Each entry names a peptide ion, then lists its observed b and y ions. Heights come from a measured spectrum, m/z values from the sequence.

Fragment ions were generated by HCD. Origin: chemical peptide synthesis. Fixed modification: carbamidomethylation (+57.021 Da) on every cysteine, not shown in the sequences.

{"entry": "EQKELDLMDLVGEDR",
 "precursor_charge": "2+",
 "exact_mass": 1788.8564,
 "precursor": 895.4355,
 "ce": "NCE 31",
 "ms2": [[175.119,348,"y1"],[258.108,217,"b2"],[290.146,239,"y2"],[386.203,87,"b3"],[419.188,43,"y3"],[476.210,609,"y4"],[515.246,348,"b4"],[575.278,326,"y5"],[628.330,109,"b5"],[688.362,652,"y6"],[743.357,130,"b6"],[766.885,652,"y13(2+)"],[803.389,478,"y7"],[830.914,87,"y14(2+)"],[856.441,65,"b7"],[934.430,739,"y8"],[987.482,22,"b8"],[1047.514,848,"y9"],[1102.509,65,"b9"],[1162.541,1000,"y10"],[1215.593,43,"b10"],[1275.625,935,"y11"],[1314.661,43,"b11"],[1404.667,848,"y12"],[1532.762,239,"y13"]]}

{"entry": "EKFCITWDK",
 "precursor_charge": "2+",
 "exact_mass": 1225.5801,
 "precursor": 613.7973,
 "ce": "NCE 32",
 "ms2": [[147.113,310,"y1"],[258.145,100,"b2"],[262.140,470,"y2"],[275.137,20,"y4(2+)"],[405.213,240,"b3"],[448.219,440,"y3"],[485.229,20,"y7(2+)"],[549.267,950,"y4"],[565.244,40,"b4"],[662.351,310,"y5"],[678.328,30,"b5"],[779.376,30,"b6"],[822.381,560,"y6"],[965.455,10,"b7"],[969.450,1000,"y7"],[1080.482,30,"b8"],[1097.545,10,"y8"]]}

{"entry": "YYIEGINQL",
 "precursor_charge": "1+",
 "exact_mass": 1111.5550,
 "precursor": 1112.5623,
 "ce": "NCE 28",
 "ms2": [[260.160,210,"y2"],[327.134,740,"b2"],[374.203,510,"y3"],[440.218,330,"b3"],[487.287,70,"y4"],[544.309,220,"y5"],[569.261,280,"b4"],[626.282,1000,"b5"],[673.352,330,"y6"],[739.366,510,"b6"],[786.436,200,"y7"],[853.409,200,"b7"],[949.499,20,"y8"],[981.468,310,"b8"]]}

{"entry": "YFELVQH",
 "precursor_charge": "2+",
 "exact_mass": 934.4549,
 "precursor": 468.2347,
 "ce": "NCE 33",
 "ms2": [[156.077,1000,"y1"],[284.135,509,"y2"],[311.139,316,"b2"],[383.204,368,"y3"],[440.182,140,"b3"],[496.288,351,"y4"],[625.330,649,"y5"],[772.399,351,"y6"]]}

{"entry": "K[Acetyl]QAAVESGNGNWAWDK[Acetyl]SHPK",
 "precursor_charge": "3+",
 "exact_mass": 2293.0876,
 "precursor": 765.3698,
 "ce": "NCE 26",
 "ms2": [[147.113,60,"y1"],[244.166,310,"y2"],[299.171,710,"b2"],[370.208,320,"b3"],[441.246,120,"b4"],[470.238,70,"y7(2+)"],[540.314,90,"b5"],[638.362,120,"y5"],[669.357,70,"b6"],[684.328,100,"y11(2+)"],[753.389,430,"y6"],[756.389,400,"b7"],[769.860,110,"y13(2+)"],[813.376,290,"y14(2+)"],[877.898,420,"y15(2+)"],[927.432,320,"y16(2+)"],[939.468,580,"y7"],[962.950,290,"y17(2+)"],[998.469,1000,"y18(2+)"],[1010.505,470,"y8"],[1098.517,120,"b11"]]}

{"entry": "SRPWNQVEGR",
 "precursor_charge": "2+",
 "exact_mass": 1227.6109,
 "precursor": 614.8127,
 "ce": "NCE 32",
 "ms2": [[175.119,177,"y1"],[232.140,588,"y2"],[244.140,353,"b2"],[493.246,471,"y8(2+)"],[588.310,59,"y5"],[702.353,177,"y6"],[769.374,118,"b6"],[868.442,118,"b7"],[888.432,118,"y7"],[985.485,1000,"y8"],[997.485,412,"b8"],[1054.506,118,"b9"]]}

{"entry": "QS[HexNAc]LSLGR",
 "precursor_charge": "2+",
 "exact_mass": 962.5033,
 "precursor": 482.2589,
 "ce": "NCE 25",
 "ms2": [[175.119,120,"y1"],[232.140,860,"y2"],[273.174,200,"y5(2+)"],[345.224,460,"y3"],[419.177,30,"b2"],[432.257,1000,"y4"],[545.341,500,"y5"]]}

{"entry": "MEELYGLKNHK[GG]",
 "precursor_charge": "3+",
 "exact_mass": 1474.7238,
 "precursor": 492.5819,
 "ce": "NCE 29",
 "ms2": [[261.090,330,"b2"],[261.156,260,"y1"],[320.680,30,"y4(2+)"],[377.222,70,"y5(2+)"],[390.133,110,"b3"],[398.215,160,"y2"],[405.733,150,"y6(2+)"],[487.264,500,"y7(2+)"],[503.217,20,"b4"],[512.258,160,"y3"],[543.806,350,"y8(2+)"],[608.328,750,"y9(2+)"],[640.353,210,"y4"],[672.849,1000,"y10(2+)"],[753.437,140,"y5"],[810.458,440,"y6"],[973.521,290,"y7"],[1086.605,50,"y8"]]}

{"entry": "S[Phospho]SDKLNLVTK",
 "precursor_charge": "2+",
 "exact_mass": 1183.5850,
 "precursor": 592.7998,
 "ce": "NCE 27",
 "ms2": [[147.113,370,"y1"],[248.160,1000,"y2"],[255.038,20,"b2"],[347.229,160,"y3"],[370.065,20,"b3"],[408.271,390,"y7(2+)"],[460.313,90,"y4"],[465.785,210,"y8(2+)"],[509.301,250,"y9(2+)"],[519.747,30,"b9(2+)"],[574.356,310,"y5"],[611.244,30,"b5"],[687.440,540,"y6"],[725.287,60,"b6"],[815.535,430,"y7"],[838.371,70,"b7"],[930.562,40,"y8"],[937.439,80,"b8"],[1038.487,30,"b9"]]}